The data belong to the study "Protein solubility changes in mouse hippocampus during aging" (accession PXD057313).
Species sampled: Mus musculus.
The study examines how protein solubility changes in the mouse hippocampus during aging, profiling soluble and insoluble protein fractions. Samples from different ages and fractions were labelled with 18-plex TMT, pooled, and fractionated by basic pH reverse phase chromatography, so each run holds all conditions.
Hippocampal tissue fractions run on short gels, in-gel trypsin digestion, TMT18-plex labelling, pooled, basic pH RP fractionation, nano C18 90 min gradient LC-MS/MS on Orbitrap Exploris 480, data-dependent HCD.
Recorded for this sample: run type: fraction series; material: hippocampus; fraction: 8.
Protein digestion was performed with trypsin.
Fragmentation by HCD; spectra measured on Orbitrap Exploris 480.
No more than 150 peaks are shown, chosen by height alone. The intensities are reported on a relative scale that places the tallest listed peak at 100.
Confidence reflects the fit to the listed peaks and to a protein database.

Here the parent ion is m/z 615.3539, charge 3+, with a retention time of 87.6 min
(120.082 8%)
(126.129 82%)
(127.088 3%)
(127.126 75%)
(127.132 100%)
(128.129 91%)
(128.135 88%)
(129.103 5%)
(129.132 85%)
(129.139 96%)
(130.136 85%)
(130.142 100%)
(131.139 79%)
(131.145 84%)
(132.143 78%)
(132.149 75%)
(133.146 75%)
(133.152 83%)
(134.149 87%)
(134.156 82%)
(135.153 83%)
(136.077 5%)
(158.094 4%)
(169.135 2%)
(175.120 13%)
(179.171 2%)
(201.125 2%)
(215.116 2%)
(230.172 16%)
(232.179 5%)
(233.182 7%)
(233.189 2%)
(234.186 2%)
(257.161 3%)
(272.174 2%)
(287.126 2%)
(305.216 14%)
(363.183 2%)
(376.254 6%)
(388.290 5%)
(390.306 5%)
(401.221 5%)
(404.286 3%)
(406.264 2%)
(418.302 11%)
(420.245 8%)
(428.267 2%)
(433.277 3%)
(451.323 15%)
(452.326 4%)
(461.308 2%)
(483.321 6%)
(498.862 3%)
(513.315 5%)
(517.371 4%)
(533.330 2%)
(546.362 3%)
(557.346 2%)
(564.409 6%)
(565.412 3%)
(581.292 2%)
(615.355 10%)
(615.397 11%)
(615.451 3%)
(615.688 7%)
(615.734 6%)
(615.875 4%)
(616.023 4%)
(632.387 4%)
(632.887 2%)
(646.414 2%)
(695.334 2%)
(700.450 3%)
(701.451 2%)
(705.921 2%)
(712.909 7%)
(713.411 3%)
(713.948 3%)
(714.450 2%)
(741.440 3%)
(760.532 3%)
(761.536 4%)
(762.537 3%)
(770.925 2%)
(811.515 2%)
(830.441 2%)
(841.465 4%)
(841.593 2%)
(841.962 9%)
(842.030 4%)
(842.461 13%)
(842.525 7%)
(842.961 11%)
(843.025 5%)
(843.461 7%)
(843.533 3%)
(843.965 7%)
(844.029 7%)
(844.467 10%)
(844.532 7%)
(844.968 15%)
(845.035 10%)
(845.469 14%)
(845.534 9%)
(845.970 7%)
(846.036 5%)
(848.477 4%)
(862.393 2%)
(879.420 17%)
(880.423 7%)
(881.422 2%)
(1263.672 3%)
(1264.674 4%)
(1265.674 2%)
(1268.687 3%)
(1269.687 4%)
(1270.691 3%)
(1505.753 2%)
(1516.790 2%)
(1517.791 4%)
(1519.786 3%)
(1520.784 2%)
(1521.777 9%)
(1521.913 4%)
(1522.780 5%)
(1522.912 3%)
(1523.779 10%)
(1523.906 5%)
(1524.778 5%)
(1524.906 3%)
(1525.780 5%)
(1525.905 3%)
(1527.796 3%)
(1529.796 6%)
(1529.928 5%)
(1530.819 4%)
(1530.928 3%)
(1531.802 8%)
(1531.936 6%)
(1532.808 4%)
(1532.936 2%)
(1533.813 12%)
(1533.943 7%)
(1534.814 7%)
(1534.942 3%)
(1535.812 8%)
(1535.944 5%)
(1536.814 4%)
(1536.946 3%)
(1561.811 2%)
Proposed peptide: (+304.21)-DIK(+304.21)PSNFAMGR - 0.99
Modified residues: a TMTpro tag on the N-terminus and a TMTpro tag on K3
Formula: C69[13C]14H136N18[15N]4O22S
Error: +6.9 ppm
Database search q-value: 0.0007
Measured neutral mass: 1843.040 Da
Peak identities: imm(F) = 120.082, reporter = 126.129, reporter = 127.126, reporter = 127.132, reporter = 128.129, reporter = 128.135, reporter = 129.132, reporter = 129.139, reporter = 130.136, reporter = 130.142, reporter = 131.139, reporter = 131.145, reporter = 132.143, reporter = 132.149, reporter = 133.146, reporter = 133.152, reporter = 134.149, reporter = 134.156, reporter = 135.153, y1-NH3 = 158.094, y1 = 175.120, y2-NH3 = 215.116, cleaved tag = 305.216, y3 = 363.183, b1 = 420.245, b3 2+ = 483.321, b2 = 533.330, y5 = 581.292, precursor 3+ = 615.355, precursor 3+ M+1 = 615.688, precursor 3+ M+2 = 616.023, b6 2+ = 632.387, b6 2+ M+1 = 632.887, y6 = 695.334, b7 2+ = 705.921, y10 2+ = 712.909, y10 2+ M+1 = 713.411, b8 2+ = 741.440, y8-NH3 = 862.393, y8 = 879.420, y8 M+1 = 880.423, y8 M+2 = 881.422